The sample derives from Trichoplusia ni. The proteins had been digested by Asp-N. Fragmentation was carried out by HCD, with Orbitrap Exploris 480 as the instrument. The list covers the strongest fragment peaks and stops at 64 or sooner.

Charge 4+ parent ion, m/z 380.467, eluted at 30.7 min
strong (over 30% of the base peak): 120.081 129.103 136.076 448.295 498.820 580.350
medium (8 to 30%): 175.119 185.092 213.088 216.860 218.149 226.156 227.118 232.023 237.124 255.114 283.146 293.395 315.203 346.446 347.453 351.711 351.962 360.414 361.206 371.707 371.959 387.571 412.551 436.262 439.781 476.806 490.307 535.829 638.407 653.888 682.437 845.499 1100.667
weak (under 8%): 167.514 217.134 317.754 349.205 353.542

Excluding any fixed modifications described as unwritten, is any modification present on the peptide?
No, none to report.

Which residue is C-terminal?
Residue: alanine (A).

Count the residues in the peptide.
13 amino acid residues.

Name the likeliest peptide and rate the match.
1. DPFYTPRKAKPKA, near certain

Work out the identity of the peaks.
218.149 -> y2 | 315.203 -> y3 | 448.295 -> y8 2+ | 498.820 -> y9 2+ | 580.350 -> y10 2+ | 653.888 -> y11 2+ | 436.262 -> y11 3+ | 351.711 -> y12 4+ | 213.088 -> b2 | 439.781 -> y8-NH3 2+ | 490.307 -> y9-NH3 2+ | 185.092 -> a2 | 226.156 -> int(KP) | 120.081 -> imm(F) | 136.076 -> imm(Y) | 351.962 -> y12 4+ M+1